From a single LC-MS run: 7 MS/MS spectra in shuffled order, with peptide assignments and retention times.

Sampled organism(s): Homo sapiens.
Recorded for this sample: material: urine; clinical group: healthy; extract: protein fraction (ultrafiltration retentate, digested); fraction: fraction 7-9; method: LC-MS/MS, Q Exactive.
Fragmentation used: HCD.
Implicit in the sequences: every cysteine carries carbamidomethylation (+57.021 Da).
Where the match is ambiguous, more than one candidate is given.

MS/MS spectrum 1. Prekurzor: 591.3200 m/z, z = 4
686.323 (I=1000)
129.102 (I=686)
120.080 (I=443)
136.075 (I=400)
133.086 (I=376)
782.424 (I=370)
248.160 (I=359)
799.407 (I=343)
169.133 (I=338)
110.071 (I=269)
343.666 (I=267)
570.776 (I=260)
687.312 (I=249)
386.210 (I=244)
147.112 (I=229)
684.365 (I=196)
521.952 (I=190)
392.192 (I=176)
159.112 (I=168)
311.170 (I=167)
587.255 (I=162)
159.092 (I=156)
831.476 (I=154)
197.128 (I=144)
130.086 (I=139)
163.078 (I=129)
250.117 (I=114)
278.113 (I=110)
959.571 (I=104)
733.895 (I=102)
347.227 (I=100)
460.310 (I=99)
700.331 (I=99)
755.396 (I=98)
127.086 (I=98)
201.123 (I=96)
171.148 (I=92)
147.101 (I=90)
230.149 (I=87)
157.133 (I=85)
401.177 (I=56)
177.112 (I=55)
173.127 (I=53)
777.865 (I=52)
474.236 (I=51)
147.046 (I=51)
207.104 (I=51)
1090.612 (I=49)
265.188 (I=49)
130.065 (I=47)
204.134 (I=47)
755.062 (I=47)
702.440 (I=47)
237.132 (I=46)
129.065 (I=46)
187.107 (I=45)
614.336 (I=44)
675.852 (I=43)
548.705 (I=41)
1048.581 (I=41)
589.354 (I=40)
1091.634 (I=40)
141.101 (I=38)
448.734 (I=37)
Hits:
1. VWREDIPVNYMKELELVTK	near certain, 99%
Marked peaks:
y1-H2O+: 129.10
y1-NH3+: 130.09
Y immonium: 136.08
y1+: 147.11
W immonium: 159.09
internal PV-CO: 169.13
internal VT-CO: 173.13
internal PV: 197.13
internal VT: 201.12
y2-H2O+: 230.15
y2+: 248.16
internal NY-CO: 250.12
internal NY: 278.11
internal PVN: 311.17
b5++: 343.67
y3+: 347.23
internal RED: 401.18
b7++: 448.73
y4+: 460.31
internal PVNY: 474.24
y13+++: 521.95
internal WRED: 587.26
y5+: 589.35
y11-NH3++: 675.85
y11++: 684.37
b5+: 686.32
y6+: 702.44
y12++: 733.90
y18+++: 755.06
y18+++ 13C: 755.40
y13++: 782.42
b6+: 799.41
y7+: 831.48
y8+: 959.57
y9+: 1090.61
RT (min): 42.5

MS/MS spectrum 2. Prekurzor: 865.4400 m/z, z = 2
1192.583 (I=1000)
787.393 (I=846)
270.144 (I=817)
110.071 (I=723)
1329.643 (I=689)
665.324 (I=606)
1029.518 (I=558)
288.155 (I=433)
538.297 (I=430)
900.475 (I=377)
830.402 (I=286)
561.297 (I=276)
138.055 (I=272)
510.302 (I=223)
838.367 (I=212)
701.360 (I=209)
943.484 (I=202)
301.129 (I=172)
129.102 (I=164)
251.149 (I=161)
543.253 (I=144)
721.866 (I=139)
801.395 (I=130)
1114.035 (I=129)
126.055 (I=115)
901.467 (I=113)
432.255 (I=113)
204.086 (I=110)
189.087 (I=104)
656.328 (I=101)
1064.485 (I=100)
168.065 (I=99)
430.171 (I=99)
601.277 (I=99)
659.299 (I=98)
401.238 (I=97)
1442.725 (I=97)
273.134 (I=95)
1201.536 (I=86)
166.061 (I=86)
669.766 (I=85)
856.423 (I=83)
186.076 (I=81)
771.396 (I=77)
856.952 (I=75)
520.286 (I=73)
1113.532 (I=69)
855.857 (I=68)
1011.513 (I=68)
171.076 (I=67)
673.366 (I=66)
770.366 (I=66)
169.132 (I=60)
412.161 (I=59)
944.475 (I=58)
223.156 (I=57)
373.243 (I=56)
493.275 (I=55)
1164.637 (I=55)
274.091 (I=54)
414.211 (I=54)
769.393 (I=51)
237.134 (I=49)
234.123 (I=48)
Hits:
1. STVIHYEIPEEREK	near certain, 99%
Marked peaks:
H immonium: 110.07
y1-H2O+: 129.10
b2-H2O+: 171.08
b2+: 189.09
internal IH-CO: 223.16
internal IH: 251.15
b3-H2O+: 270.14
internal HY-CO: 273.13
b3+: 288.16
internal HY: 301.13
a4+: 373.24
b4+: 401.24
internal HYE-H2O: 412.16
internal IHY: 414.21
internal HYE: 430.17
y3+: 432.26
a5+: 510.30
b5-H2O+: 520.29
b5+: 538.30
internal IHYE: 543.25
y4+: 561.30
y10++: 665.32
a6+: 673.37
b6+: 701.36
y11++: 721.87
y6-NH3+: 770.37
y12++: 771.40
y6+: 787.39
b7+: 830.40
y7+: 900.48
b8+: 943.48
y8-H2O+: 1011.51
y8+: 1029.52
y9+: 1192.58
y10+: 1329.64
y11+: 1442.73
RT (min): 23.6

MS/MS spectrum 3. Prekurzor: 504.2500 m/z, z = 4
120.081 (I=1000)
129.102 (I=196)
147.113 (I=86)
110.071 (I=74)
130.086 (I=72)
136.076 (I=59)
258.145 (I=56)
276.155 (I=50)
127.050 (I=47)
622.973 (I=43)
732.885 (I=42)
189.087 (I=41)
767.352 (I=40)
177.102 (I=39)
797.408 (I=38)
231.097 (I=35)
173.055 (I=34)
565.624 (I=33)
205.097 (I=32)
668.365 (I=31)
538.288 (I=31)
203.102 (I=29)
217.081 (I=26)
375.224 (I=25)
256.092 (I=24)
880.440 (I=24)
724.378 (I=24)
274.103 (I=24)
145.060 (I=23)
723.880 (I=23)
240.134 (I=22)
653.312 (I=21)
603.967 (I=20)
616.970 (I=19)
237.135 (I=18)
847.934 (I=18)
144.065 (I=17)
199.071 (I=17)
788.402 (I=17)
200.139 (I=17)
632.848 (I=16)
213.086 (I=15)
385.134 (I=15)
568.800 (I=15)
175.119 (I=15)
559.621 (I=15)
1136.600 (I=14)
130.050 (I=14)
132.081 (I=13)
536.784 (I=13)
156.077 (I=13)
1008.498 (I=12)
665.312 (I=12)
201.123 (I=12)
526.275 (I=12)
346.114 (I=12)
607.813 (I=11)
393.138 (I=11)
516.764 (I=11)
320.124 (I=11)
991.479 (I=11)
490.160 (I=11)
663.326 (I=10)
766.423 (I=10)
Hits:
1. FGDTEEAKKQINDYVEK	near certain, 99%
Marked peaks:
F immonium: 120.08
y1-H2O+: 129.10
y1-NH3+: 130.09
Y immonium: 136.08
internal GD-CO: 145.06
y1+: 147.11
internal GD: 173.06
a2+: 177.10
internal DT-CO: 189.09
internal DT-H2O: 199.07
internal AK: 200.14
internal TE-CO: 203.10
b2+: 205.10
internal TE-H2O: 213.09
internal DT: 217.08
internal TE: 231.10
internal GDT-H2O: 256.09
y2-H2O+: 258.15
internal GDT: 274.10
y2+: 276.16
b3+: 320.12
y3+: 375.22
internal NDY: 393.14
y4+: 538.29
y14+++: 565.62
y9++: 568.80
y15+++: 603.97
y16+++: 622.97
y10++: 632.85
y5+: 653.31
y11++: 668.37
y12-H2O++: 723.88
y12-NH3++: 724.38
y12++: 732.89
y6+: 767.35
y13-H2O++: 788.40
y13++: 797.41
y14++: 847.93
y7+: 880.44
y8-NH3+: 991.48
y8+: 1008.50
y9+: 1136.60
RT (min): 24.6

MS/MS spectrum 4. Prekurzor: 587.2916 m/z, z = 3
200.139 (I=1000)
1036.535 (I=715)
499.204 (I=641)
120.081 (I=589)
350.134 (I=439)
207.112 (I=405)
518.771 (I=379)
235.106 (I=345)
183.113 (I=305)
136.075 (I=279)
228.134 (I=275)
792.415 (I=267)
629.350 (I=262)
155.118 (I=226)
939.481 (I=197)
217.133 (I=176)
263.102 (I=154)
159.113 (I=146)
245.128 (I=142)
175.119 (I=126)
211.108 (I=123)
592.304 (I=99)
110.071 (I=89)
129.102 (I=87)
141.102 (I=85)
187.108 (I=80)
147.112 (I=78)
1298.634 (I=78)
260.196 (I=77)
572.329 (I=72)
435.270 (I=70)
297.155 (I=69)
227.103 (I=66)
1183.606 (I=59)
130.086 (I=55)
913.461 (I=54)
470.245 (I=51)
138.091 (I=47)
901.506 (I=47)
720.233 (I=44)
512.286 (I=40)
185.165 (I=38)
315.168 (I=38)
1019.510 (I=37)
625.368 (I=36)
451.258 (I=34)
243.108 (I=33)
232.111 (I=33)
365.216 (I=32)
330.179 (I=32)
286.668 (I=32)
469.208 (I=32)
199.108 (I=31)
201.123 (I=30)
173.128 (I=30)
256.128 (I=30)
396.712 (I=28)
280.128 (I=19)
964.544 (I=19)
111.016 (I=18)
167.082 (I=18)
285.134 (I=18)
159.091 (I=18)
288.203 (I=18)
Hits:
1. NLSFDFPFYGHFLR	near certain, 99%
Marked peaks:
H immonium: 110.07
F immonium: 120.08
Y immonium: 136.08
internal LS-CO: 173.13
y1+: 175.12
internal LS-H2O: 183.11
a2+: 200.14
internal LS: 201.12
internal SF-CO: 207.11
b2-NH3+: 211.11
internal FP-CO: 217.13
b2+: 228.13
internal SF: 235.11
internal FP: 245.13
internal FD: 263.10
internal HF: 285.13
y4++: 286.67
y2+: 288.20
b3-H2O+: 297.16
b3+: 315.17
internal SFD: 350.13
y6++: 396.71
y3+: 435.27
y7++: 470.25
y8++: 518.77
y4+: 572.33
y9++: 592.30
y5+: 629.35
y6+: 792.42
y7+: 939.48
y8-NH3+: 1019.51
y8+: 1036.54
y9+: 1183.61
y10+: 1298.63
RT (min): 48.1

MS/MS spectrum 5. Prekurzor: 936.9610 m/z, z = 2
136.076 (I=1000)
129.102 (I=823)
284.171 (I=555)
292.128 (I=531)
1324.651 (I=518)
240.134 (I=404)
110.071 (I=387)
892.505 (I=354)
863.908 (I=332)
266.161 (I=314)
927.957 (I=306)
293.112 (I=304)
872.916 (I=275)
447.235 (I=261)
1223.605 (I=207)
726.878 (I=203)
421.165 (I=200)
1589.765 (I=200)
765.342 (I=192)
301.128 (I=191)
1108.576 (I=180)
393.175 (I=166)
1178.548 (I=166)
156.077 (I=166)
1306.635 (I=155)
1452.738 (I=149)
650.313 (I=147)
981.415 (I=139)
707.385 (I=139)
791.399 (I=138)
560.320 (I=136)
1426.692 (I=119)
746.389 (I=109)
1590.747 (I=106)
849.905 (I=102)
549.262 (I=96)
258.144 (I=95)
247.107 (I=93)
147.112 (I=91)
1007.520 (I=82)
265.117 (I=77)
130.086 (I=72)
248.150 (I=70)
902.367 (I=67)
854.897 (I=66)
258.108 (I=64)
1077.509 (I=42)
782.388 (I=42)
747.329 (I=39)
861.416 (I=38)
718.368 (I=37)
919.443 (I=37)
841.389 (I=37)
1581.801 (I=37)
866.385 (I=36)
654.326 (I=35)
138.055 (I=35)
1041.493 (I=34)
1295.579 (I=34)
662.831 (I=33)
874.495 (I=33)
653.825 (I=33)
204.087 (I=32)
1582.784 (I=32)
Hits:
1. GAYEKTDTDGKFLYHK	near certain, 99%
Marked peaks:
H immonium: 110.07
y1-H2O+: 129.10
y1-NH3+: 130.09
Y immonium: 136.08
y1+: 147.11
internal EK-H2O: 240.13
internal EK: 258.14
internal YE-CO: 265.12
y2-H2O+: 266.16
y2+: 284.17
b3+: 292.13
internal YE: 293.11
internal YH: 301.13
a4+: 393.18
b4+: 421.17
y3+: 447.24
b5+: 549.26
y4+: 560.32
b6+: 650.31
y11-H2O++: 653.83
y11-NH3++: 654.33
y11++: 662.83
y5+: 707.39
y12-NH3++: 718.37
y12++: 726.88
b7-H2O+: 747.33
b7+: 765.34
y13-H2O++: 782.39
y13++: 791.40
b15-H2O++: 854.90
b15++: 863.91
b8+: 866.39
y14++: 872.92
y7+: 892.51
precursor-H2O++: 927.96
b9+: 981.42
y8+: 1007.52
y9+: 1108.58
y10+: 1223.61
b12-H2O+: 1295.58
y11-H2O+: 1306.64
y11+: 1324.65
b13+: 1426.69
y12+: 1452.74
y13+: 1581.80
b14+: 1589.77
RT (min): 19.6

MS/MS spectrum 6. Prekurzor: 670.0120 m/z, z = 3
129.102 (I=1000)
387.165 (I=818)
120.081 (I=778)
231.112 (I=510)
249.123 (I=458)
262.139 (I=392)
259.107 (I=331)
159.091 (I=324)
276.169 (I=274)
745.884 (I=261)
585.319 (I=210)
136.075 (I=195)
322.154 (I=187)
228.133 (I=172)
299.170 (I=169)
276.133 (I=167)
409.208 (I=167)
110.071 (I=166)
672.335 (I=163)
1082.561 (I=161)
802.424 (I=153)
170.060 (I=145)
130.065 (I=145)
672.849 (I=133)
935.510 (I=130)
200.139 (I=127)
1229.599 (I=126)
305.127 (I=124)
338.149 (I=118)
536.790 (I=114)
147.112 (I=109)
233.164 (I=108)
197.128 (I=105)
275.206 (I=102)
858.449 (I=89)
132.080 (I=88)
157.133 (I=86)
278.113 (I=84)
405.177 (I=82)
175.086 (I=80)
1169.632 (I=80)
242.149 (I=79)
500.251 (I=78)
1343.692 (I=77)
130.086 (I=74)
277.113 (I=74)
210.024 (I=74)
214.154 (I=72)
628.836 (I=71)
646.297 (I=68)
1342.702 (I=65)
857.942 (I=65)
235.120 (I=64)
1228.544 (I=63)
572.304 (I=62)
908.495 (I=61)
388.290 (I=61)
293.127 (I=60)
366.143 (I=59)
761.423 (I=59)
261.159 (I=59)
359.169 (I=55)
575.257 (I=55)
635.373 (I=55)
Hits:
1. EFQLFSSPHGKDLLFKD	near certain, 99%
Marked peaks:
H immonium: 110.07
F immonium: 120.08
internal QL-CO: 214.15
internal LF-CO: 233.16
internal PH: 235.12
internal QL: 242.15
a2+: 249.12
b2-H2O+: 259.11
internal LF: 261.16
y2+: 262.14
internal FQ: 276.13
internal FK: 276.17
b2+: 277.11
b3-H2O+: 387.17
b3+: 405.18
y3+: 409.21
b4-H2O+: 500.25
y9++: 536.79
y10++: 585.32
y11++: 628.84
y5+: 635.37
y13++: 745.88
y14++: 802.42
y15-NH3++: 857.94
y15-NH3++ 13C: 858.45
y8+: 935.51
y10+: 1169.63
y12+: 1343.69
RT (min): 38.9

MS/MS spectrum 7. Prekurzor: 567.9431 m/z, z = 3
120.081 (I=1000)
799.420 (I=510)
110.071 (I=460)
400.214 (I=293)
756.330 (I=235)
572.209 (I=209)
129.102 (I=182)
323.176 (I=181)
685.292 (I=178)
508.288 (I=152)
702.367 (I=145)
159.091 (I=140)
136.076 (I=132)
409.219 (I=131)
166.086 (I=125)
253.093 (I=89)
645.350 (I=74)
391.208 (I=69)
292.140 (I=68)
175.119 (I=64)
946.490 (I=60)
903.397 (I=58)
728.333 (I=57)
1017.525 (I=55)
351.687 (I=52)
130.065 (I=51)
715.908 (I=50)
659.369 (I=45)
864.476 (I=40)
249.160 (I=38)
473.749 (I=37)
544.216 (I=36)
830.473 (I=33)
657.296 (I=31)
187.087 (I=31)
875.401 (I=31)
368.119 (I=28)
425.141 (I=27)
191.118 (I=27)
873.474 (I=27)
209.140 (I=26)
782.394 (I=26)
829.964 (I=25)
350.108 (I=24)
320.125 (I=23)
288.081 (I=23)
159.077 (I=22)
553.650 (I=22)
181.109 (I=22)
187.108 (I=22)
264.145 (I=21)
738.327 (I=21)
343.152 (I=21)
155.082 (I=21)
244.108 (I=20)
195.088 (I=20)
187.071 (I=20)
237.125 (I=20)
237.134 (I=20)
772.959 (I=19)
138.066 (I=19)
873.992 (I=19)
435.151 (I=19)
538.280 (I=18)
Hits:
1. HDDGFLAFPGHVFSR	near certain, 99%
Marked peaks:
H immonium: 110.07
F immonium: 120.08
internal PG: 155.08
y1+: 175.12
internal GH: 195.09
internal HV-CO: 209.14
internal HV: 237.13
b2+: 253.09
internal DDG: 288.08
internal PGH: 292.14
internal DGF: 320.13
y5++: 323.18
b6++: 343.15
b3-H2O+: 350.11
y6++: 351.69
b3+: 368.12
y3-H2O+: 391.21
y7++: 400.21
y3+: 409.22
b4+: 425.14
internal DDGF: 435.15
y8++: 473.75
y4+: 508.29
internal PGHVF: 538.28
a5+: 544.22
b5+: 572.21
y5+: 645.35
a6+: 657.30
b6+: 685.29
y6+: 702.37
a7+: 728.33
b7-H2O+: 738.33
b7+: 756.33
y7-NH3+: 782.39
y7+: 799.42
a8+: 875.40
b8+: 903.40
y8+: 946.49
y9+: 1017.53
RT (min): 38.6